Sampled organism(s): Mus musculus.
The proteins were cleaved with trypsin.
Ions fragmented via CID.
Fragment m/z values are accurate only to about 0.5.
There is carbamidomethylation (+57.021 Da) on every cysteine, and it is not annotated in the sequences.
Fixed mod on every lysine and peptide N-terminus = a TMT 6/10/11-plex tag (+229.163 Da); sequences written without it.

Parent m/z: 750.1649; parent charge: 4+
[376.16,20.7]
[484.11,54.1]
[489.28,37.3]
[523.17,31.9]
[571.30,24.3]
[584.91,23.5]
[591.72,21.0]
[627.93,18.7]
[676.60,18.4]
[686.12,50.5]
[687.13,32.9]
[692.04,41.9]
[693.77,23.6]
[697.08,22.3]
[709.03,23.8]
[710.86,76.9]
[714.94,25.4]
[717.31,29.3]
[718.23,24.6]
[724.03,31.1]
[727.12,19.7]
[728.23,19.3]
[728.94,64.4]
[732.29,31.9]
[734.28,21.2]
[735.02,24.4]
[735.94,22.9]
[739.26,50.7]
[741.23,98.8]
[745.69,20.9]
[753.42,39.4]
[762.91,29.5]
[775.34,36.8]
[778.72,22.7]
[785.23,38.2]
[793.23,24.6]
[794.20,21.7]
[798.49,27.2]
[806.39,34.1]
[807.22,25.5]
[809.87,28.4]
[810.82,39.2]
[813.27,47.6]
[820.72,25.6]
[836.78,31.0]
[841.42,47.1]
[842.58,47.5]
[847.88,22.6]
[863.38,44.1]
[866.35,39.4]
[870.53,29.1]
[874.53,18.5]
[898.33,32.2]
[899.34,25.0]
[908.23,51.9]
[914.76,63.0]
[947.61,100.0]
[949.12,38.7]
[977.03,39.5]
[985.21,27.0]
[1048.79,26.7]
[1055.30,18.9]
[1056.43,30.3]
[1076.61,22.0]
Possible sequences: {"KTPWGIIEVENLNHCEFALLR": "98%"}
Modified residues: only the fixed ones; Formula: C131[13C]8H219N33[15N]2O36S; Theoretical neutral mass: 2996.6312 Da; Precursor error: -0.2 ppm; Backbone bonds with an ion: 4 of 20; Source protein: Neuronal-specific septin-3 (Septin3, Q9Z1S5); Protein positions: 281-301
Assigned peaks: {"y7": 908.23, "b13^2+": 977.03, "b10^2+": 806.39, "y11^2+": 693.77, "precursor-H2O^4+": 745.69, "b7^2+ or y10-H2O^2+": 627.93, "y17^3+": 676.60}